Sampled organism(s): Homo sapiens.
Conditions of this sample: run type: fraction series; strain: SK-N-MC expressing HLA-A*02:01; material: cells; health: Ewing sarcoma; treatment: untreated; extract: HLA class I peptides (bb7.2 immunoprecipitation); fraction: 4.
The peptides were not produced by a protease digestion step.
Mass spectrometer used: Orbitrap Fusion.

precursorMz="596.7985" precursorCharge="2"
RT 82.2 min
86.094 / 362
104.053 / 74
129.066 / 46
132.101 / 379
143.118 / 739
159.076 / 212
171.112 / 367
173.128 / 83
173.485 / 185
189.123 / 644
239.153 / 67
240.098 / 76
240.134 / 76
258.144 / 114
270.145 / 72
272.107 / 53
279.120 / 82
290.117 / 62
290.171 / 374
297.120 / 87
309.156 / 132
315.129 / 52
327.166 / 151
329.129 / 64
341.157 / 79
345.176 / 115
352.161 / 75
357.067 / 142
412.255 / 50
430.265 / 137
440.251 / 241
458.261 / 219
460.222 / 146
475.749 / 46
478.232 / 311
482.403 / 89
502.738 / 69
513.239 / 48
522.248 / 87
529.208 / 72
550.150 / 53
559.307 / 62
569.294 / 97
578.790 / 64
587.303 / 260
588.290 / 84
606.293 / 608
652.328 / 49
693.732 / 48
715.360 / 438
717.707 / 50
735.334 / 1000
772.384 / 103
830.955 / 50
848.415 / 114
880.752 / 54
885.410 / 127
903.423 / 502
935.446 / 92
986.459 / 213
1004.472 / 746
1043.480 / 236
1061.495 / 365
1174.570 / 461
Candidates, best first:
1. GISSIEQGMTGL 99%
Modified residues: none
Elemental formula: C49H85N13O19S
Theoretical neutral mass: 1191.5805 Da
Intensity explained: 80%
Cleavages seen: 10 of 11
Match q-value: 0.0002
Source protein: YTH domain-containing family protein 3 (YTHDF3, Q7Z739)
Measured neutral mass: 1191.582 Da
Matched peaks: immonium L/I 86.094; immonium M 104.053; y_1 132.101; a_2 143.118; internal-TG 159.076; b_2 171.112; y_2 189.123; b_3-18 240.134; b_3 258.144; internal-GMT-18 272.107; internal-GMT 290.117; y_3 290.171; internal-EQG-18 297.120; internal-EQG 315.129; b_4-18 327.166; b_4 345.176; a_5 430.265; b_5-18 440.251; b_5 458.261; y_5-18 460.222; y_5 478.232; a_6 559.307; b_6-18 569.294; b_6 587.303; y_6 606.293; b_7 715.360; y_7 735.334; b_8 772.384; y_8 848.415; b_9-18 885.410; b_9 903.423; y_9 935.446; b_10-18 986.459; b_10 1004.472; b_11-18 1043.480; b_11 1061.495